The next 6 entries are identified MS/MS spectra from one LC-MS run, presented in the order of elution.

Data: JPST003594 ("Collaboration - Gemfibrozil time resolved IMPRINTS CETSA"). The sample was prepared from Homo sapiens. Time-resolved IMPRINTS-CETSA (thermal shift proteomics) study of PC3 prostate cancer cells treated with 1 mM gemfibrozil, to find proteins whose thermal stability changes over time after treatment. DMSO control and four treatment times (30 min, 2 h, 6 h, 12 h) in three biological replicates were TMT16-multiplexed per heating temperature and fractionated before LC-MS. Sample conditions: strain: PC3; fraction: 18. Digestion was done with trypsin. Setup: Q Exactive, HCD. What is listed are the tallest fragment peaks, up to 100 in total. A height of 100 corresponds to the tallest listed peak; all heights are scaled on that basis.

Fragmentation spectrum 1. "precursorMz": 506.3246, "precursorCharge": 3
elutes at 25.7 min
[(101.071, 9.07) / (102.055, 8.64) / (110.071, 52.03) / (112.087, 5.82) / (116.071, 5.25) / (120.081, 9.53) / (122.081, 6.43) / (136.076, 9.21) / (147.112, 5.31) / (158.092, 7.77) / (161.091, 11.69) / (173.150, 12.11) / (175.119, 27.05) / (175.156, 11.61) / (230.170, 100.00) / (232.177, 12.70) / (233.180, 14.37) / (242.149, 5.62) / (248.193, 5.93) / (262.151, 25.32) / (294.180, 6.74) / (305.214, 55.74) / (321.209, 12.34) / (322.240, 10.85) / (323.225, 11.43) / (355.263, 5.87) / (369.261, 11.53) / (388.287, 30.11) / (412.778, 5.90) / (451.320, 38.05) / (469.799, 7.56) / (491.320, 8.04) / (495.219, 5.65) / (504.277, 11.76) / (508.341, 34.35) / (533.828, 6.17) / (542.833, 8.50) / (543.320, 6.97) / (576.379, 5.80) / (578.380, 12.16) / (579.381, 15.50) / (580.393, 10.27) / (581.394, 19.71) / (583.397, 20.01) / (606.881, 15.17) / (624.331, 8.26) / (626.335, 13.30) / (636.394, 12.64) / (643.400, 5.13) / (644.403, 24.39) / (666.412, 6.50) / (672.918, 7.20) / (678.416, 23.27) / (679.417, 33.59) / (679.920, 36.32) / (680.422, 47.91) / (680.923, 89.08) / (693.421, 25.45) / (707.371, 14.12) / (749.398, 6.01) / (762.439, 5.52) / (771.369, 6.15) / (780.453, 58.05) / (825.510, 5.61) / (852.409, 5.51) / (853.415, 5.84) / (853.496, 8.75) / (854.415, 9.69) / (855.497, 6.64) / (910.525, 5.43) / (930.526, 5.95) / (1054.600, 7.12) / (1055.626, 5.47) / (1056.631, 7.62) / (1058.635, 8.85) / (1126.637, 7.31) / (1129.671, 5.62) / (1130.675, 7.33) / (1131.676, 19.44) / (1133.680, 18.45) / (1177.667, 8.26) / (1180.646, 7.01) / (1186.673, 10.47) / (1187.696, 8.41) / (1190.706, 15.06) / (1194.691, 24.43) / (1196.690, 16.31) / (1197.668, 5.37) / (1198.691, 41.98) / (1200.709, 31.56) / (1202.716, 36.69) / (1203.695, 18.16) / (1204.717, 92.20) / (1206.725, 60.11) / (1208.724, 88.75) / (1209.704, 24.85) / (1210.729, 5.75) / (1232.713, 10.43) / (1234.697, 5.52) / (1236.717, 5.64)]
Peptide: (+304.21)-K(+304.21)SGGAGK(+304.21), 0.90
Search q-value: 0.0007 | Protein: Elongation factor 1-alpha 2 (EEF1A2, Q05639) | Species: Homo sapiens | Neutral mass: 1515.952 Da
Assigned peaks: y1 = 451.320, y2 = 508.341, y3 = 579.381, y4 = 636.394, y5 = 693.421, y6 = 780.453, b1++ = 369.261, b2++ = 412.778, b4++ = 469.799, b6++ = 533.828, y2-NH3 = 491.320, y6-H2O = 762.439, cleaved tag = 305.214

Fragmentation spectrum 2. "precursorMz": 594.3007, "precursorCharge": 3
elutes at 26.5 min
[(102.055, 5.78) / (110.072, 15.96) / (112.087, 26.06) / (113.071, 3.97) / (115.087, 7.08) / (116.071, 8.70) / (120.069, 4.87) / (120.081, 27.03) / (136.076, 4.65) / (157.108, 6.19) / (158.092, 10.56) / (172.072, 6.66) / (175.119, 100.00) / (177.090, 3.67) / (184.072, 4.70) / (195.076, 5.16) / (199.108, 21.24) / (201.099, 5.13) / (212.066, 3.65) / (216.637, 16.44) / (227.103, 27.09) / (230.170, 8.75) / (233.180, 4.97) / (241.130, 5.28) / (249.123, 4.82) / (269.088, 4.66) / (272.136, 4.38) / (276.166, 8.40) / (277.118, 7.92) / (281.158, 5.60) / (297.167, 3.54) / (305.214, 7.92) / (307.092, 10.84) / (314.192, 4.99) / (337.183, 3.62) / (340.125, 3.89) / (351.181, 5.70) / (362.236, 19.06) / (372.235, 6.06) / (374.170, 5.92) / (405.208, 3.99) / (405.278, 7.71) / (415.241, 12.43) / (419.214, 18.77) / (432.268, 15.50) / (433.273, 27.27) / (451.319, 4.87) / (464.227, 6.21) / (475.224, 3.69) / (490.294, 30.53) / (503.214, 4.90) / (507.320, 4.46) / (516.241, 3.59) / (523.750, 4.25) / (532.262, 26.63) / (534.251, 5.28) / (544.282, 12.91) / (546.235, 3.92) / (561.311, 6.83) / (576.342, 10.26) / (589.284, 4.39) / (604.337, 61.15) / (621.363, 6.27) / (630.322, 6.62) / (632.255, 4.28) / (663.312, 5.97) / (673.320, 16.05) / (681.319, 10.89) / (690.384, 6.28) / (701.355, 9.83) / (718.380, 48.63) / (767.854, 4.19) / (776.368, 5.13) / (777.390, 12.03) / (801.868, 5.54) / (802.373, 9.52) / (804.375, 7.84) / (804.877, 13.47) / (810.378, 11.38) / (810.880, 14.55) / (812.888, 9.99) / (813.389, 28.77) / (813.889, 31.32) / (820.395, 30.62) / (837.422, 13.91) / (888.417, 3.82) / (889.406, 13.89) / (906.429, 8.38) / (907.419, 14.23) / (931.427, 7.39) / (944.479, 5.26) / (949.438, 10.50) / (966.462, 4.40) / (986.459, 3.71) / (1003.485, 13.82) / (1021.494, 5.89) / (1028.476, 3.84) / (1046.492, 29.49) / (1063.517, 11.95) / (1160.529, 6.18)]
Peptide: (+304.21)-GAGNNPEFEETRR, 0.99
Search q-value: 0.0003 | Protein: LIM domain-containing protein 1 (LIMD1, Q9UGP4) | Species: Homo sapiens | Neutral mass: 1779.880 Da
Assigned peaks: y1 = 175.119, y3 = 432.268, y3++ = 216.637, y4 = 561.311, y4++ = 281.158, y6 = 837.422, y6++ = 419.214, y7 = 966.462, y8 = 1063.517, y8++ = 532.262, y9++ = 589.284, b1 = 362.236, b2 = 433.273, b3 = 490.294, b4 = 604.337, b5 = 718.380, b7 = 944.479, y1-H2O = 157.108, y1-NH3 = 158.092, y2-NH3 = 314.192, y3-NH3 = 415.241, y4-NH3 = 544.282, y5-NH3 = 673.320, y6-NH3 = 820.395, y7-NH3 = 949.438, y7-NH3++ = 475.224, y8-NH3 = 1046.492, y8-NH3++ = 523.750, y9-NH3 = 1160.529, b5-NH3 = 701.355, a2 = 405.278, a4 = 576.342, a5 = 690.384, internal GN = 172.072, internal PE-CO = 199.108, internal PE = 227.103, internal EF-CO = 249.123, internal EF = 277.118, internal PEF = 374.170, internal PEFE = 503.214, internal EETR = 516.241, internal PEFEE = 632.255, immonium E = 102.055, immonium R-NH3 = 112.087, immonium F = 120.081, cleaved tag = 305.214

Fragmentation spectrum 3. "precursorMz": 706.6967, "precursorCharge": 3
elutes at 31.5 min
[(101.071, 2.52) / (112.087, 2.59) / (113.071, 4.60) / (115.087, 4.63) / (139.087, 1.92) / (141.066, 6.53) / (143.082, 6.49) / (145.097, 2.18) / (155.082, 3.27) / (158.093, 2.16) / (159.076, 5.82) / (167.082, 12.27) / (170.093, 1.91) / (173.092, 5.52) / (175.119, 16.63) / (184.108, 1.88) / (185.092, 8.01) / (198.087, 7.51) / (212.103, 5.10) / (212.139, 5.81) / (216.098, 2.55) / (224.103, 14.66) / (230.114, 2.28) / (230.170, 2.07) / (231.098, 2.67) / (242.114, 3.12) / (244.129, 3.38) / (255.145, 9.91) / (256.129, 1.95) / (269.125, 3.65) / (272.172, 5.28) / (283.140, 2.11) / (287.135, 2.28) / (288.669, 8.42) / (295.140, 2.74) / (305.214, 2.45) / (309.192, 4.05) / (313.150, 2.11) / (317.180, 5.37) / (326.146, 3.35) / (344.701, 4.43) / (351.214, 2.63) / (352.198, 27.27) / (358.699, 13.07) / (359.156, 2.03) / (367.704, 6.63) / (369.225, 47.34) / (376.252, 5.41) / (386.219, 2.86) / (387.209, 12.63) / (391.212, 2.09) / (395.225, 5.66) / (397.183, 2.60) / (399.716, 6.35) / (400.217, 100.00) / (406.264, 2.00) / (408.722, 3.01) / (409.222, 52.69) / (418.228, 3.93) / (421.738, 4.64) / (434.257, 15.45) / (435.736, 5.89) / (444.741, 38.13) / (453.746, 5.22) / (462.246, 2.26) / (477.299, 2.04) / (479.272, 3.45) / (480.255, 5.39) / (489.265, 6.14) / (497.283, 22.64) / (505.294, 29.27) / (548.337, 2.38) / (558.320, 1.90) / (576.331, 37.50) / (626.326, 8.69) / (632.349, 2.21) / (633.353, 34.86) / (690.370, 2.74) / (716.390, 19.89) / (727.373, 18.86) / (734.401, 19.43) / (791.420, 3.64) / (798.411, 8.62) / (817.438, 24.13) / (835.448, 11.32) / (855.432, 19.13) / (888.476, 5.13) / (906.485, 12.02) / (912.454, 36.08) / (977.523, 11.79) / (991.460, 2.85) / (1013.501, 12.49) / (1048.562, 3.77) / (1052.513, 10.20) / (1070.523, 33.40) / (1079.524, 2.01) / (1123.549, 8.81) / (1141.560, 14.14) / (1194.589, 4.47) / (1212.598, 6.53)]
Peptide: (+304.21)-EAAGTTAAAGTGGATEQPPR, 0.99
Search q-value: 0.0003 | Protein: U4/U6.U5 tri-snRNP-associated protein 1 (SART1, O43290) | Species: Homo sapiens | Neutral mass: 2117.068 Da
Assigned peaks: y1 = 175.119, y2 = 272.172, y3 = 369.225, y4 = 497.283, y5 = 626.326, y6 = 727.373, y7 = 798.411, y8 = 855.432, y9 = 912.454, y10 = 1013.501, y11 = 1070.523, y12 = 1141.560, y13 = 1212.598, b1 = 434.257, b2 = 505.294, b3 = 576.331, b4 = 633.353, b5 = 734.401, b6 = 835.448, b7 = 906.485, b8 = 977.523, b9 = 1048.562, y1-NH3 = 158.093, y2-NH3 = 255.145, y3-H2O = 351.214, y3-NH3 = 352.198, y4-H2O = 479.272, y4-NH3 = 480.255, y11-H2O = 1052.513, y12-H2O = 1123.549, y13-H2O = 1194.589, b3-H2O = 558.320, b5-H2O = 716.390, b6-H2O = 817.438, b7-H2O = 888.476, a1 = 406.264, a2 = 477.299, a3 = 548.337, internal AA-CO = 115.087, internal GT-H2O = 141.066, internal AA = 143.082, internal TA-CO = 145.097, internal TA-H2O = 155.082, internal GT = 159.076, internal TA = 173.092, internal GTG-H2O = 198.087, internal AGT-H2O = 212.103, internal GTG = 216.098, internal AGT = 230.114, internal TE = 231.098, internal TAA = 244.129, internal AGTG = 287.135, internal TEQ = 359.156, immonium Q = 101.071, immonium R-NH3 = 112.087, cleaved tag = 305.214

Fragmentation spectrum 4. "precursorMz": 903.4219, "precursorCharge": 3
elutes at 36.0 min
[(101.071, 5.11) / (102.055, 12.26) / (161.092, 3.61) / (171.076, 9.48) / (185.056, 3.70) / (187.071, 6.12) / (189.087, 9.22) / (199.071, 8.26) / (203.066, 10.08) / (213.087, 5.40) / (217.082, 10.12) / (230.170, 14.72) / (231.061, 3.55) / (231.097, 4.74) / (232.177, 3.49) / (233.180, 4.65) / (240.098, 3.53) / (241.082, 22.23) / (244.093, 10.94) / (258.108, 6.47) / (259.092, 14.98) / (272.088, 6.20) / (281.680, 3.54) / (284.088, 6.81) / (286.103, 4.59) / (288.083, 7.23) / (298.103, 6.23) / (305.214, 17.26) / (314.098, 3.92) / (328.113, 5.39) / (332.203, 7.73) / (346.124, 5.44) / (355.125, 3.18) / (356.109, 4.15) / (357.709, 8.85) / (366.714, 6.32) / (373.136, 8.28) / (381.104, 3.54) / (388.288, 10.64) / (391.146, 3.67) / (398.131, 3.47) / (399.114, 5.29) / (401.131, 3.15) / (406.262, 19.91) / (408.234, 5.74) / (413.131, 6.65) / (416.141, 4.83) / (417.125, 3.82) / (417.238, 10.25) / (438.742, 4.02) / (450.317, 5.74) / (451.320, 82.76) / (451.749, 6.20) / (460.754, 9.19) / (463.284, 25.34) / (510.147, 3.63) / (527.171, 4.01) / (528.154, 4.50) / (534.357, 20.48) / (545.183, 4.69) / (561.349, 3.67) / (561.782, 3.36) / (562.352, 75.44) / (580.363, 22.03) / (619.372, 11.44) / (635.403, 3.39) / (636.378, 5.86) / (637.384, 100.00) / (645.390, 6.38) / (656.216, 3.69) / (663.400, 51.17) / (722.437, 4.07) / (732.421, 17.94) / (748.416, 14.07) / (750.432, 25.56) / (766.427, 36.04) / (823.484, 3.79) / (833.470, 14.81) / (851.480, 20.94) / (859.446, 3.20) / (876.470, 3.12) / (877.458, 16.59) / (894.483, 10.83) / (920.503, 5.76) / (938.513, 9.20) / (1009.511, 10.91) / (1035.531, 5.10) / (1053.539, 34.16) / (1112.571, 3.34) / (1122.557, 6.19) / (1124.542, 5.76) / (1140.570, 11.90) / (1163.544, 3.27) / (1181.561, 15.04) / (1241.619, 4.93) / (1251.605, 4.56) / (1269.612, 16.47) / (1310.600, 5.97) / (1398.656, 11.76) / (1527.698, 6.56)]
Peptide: (+304.21)-TGVTSTSDSEEEGDDQEGEK(+304.21), 0.99
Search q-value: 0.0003 | Protein: PC4 and SFRS1-interacting protein (PSIP1, O75475) | Species: Homo sapiens | Neutral mass: 2707.244 Da
Assigned peaks: y1 = 451.320, y2 = 580.363, y3 = 637.384, y4 = 766.427, y5 = 894.483, y6 = 1009.511, y7 = 1124.542, y8 = 1181.561, y9 = 1310.600, b1 = 406.262, b2 = 463.284, b3 = 562.352, b4 = 663.400, b5 = 750.432, b6 = 851.480, b7 = 938.513, b8 = 1053.539, b9 = 1140.570, b10 = 1269.612, b11 = 1398.656, b12 = 1527.698, y2-H2O++ = 281.680, y3-H2O = 619.372, y4-H2O = 748.416, y5-H2O = 876.470, y5-NH3 = 877.458, y5-H2O++ = 438.742, y8-H2O = 1163.544, b4-H2O = 645.390, b5-H2O = 732.421, b6-H2O = 833.470, b7-H2O = 920.503, b8-H2O = 1035.531, b9-H2O = 1122.557, b10-H2O = 1251.605, a3 = 534.357, a4 = 635.403, a5 = 722.437, a6 = 823.484, a9 = 1112.571, a10 = 1241.619, internal TS-CO = 161.092, internal TS-H2O = 171.076, internal SD-H2O = 185.056, internal EG = 187.071, internal TS = 189.087, internal SE-H2O = 199.071, internal SD = 203.066, internal SE = 217.082, internal DD = 231.061, internal EE-CO = 231.097, internal QE-H2O = 240.098, internal EE-H2O = 241.082, internal DQ = 244.093, internal QE = 258.108, internal EE = 259.092, internal GDD = 288.083, internal SEE-H2O = 328.113, internal SEE = 346.124, internal DQE-H2O = 355.125, internal DQE = 373.136, internal STSD = 391.146, internal GDDQ = 416.141, internal EGDD = 417.125, immonium Q = 101.071, immonium E = 102.055, cleaved tag = 305.214

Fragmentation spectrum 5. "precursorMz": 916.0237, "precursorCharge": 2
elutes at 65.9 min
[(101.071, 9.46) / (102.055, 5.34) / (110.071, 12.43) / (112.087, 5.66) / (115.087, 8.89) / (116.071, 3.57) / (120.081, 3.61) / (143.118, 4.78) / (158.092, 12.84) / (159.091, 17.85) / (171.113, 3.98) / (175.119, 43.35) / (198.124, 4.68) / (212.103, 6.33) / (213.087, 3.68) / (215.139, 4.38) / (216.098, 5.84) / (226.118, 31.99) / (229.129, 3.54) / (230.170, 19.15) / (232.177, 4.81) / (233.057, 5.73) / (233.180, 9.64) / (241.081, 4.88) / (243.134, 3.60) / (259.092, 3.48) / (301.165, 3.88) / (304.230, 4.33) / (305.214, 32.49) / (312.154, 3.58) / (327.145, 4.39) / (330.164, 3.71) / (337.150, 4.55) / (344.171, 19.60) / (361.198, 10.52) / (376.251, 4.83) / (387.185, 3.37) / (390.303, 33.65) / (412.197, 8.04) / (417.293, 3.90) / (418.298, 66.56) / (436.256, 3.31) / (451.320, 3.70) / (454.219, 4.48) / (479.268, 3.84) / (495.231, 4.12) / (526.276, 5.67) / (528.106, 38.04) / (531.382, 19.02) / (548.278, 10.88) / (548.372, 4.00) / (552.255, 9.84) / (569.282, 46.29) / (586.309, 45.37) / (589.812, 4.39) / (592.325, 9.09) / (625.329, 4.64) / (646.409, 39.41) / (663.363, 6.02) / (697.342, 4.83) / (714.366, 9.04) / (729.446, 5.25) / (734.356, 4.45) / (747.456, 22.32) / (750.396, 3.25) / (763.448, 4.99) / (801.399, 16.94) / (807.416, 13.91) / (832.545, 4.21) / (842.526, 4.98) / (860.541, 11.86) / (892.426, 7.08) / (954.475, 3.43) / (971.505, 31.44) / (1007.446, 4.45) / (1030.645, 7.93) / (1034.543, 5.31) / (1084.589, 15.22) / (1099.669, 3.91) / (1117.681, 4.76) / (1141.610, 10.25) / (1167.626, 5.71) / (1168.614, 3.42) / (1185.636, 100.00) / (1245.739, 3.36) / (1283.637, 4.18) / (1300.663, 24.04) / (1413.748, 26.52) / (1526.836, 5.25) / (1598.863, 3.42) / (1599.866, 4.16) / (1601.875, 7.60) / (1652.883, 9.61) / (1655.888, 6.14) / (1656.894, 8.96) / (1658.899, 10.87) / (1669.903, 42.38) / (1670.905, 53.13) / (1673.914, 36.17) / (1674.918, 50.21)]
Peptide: (+304.21)-LLDTIGISQPQWR, 0.99
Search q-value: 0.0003 | Protein: Multifunctional protein CAD (CAD, P27708) | Species: Homo sapiens | Neutral mass: 1830.033 Da
Assigned peaks: y1 = 175.119, y2 = 361.198, y4 = 586.309, y5 = 714.366, y6 = 801.399, y8 = 971.505, y9 = 1084.589, y10 = 1185.636, y11 = 1300.663, y12 = 1413.748, b1 = 418.298, b2 = 531.382, b3 = 646.409, b4 = 747.456, b5 = 860.541, b7 = 1030.645, b8 = 1117.681, b9 = 1245.739, y1-NH3 = 158.092, y2-NH3 = 344.171, y4-NH3 = 569.282, y5-NH3 = 697.342, y8-NH3 = 954.475, y10-H2O = 1167.626, y10-NH3 = 1168.614, y11-NH3 = 1283.637, b4-H2O = 729.446, b5-H2O = 842.526, b8-H2O = 1099.669, a1 = 390.303, a5 = 832.545, internal IG-CO = 143.118, internal IG = 171.113, internal QP-CO = 198.124, internal TI = 215.139, internal SQ = 216.098, internal QP = 226.118, internal LDT-H2O = 312.154, internal LDT = 330.164, internal DTIG = 387.185, internal PQW = 412.197, immonium Q = 101.071, immonium R-NH3 = 112.087, immonium W = 159.091, cleaved tag = 305.214

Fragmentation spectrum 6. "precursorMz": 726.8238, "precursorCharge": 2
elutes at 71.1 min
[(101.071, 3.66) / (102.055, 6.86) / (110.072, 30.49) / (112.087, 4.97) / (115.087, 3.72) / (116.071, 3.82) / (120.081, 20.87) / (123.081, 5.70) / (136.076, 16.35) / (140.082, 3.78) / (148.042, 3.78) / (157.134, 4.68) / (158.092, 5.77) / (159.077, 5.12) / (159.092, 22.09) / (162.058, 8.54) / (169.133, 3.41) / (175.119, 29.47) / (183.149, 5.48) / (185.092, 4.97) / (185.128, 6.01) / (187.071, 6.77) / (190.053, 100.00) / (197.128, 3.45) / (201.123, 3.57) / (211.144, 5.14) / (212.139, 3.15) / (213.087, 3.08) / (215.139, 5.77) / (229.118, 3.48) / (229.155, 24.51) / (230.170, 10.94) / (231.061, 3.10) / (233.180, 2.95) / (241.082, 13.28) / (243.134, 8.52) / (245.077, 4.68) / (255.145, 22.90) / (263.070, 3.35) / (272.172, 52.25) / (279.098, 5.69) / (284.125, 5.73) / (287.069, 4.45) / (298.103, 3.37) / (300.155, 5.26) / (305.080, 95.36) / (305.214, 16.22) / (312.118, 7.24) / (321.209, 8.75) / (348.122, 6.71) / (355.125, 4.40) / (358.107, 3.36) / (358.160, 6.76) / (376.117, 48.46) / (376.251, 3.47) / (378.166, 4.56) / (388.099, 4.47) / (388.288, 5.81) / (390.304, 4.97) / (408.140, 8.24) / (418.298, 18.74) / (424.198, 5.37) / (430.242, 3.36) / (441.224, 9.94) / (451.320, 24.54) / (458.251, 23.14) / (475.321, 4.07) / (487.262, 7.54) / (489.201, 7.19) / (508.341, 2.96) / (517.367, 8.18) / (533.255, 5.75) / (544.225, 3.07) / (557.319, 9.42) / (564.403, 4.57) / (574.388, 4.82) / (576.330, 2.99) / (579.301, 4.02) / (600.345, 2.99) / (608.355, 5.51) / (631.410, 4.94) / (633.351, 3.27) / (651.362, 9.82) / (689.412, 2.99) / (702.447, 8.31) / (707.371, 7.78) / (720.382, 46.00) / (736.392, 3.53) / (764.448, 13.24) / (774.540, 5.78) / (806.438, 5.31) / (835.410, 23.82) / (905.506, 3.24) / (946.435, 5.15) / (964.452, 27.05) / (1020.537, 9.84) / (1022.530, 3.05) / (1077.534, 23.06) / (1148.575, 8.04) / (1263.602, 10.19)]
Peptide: (+42.01)-M(+15.99)DALEDYVWPR, 0.99
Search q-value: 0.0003 | Protein: tRNA (34-2'-O)-methyltransferase regulator WDR6 (WDR6, Q9NNW5) | Species: Homo sapiens | Neutral mass: 1451.633 Da
Assigned peaks: y1 = 175.119, y2 = 272.172, y3 = 458.251, y4 = 557.319, y5 = 720.382, y6 = 835.410, y7 = 964.452, y8 = 1077.534, y9 = 1148.575, y10 = 1263.602, b1 = 190.053, b2 = 305.080, b3 = 376.117, b4 = 489.201, y1-NH3 = 158.092, y2-NH3 = 255.145, y3-NH3 = 441.224, y7-H2O = 946.435, b2-CH4SO = 241.082, b2-H2O = 287.069, b3-CH4SO = 312.118, b3-H2O = 358.107, a1 = 162.058, a3 = 348.122, internal AL-CO = 157.134, internal DA-CO = 159.077, internal AL = 185.128, internal DA = 187.071, internal LE-CO = 215.139, internal LE = 243.134, internal ED = 245.077, internal DY = 279.098, internal DAL = 300.155, internal LED = 358.160, internal DYV = 378.166, internal EDY = 408.140, immonium E = 102.055, immonium R-NH3 = 112.087, immonium Y = 136.076, immonium W = 159.092